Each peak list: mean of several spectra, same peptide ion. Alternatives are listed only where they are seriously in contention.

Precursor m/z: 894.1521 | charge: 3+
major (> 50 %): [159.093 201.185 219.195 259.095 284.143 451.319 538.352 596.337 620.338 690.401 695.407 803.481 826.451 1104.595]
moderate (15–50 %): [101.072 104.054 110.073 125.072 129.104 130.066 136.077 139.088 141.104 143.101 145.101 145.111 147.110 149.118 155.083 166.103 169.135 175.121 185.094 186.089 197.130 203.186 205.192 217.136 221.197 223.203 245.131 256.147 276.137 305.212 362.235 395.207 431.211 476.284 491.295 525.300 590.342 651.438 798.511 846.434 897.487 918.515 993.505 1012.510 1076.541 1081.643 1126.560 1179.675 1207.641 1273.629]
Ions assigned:
| m/z | ion |
|---|---|
| 451.319 | y1 +K(itraq8) |
| 538.352 | y2 +S |
| 651.438 | y3 +I |
| 798.511 | y4 +F |
| 1081.643 | y6 +PW |
| 362.235 | b1 +(itraq8)-G |
| 525.300 | b2 +Y |
| 596.337 | b3 +A |
| 695.407 | b4 +V |
| 826.451 | b5 +M |
| 897.487 | b6 +A |
| 431.211 | internal PWF |
| 104.054 | imm(M) |
| 136.077 | imm(Y) |
| 159.093 | imm(W) |
| 305.212 | whole tag |
Putative IDs:
1. (itraq8)-GYAVMANGGFLVDPWFISK(itraq8), 99%
Chemical formula: C113[13C]14H190N28[15N]2O31S
Explained intensity: 33%
Protein match: Penicillin-binding protein 1A (mrcA, P02918)
Position in protein: 576-594
Protein's organism: Escherichia coli

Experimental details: The specimen is from Escherichia coli. Peptide fragmentation: HCD.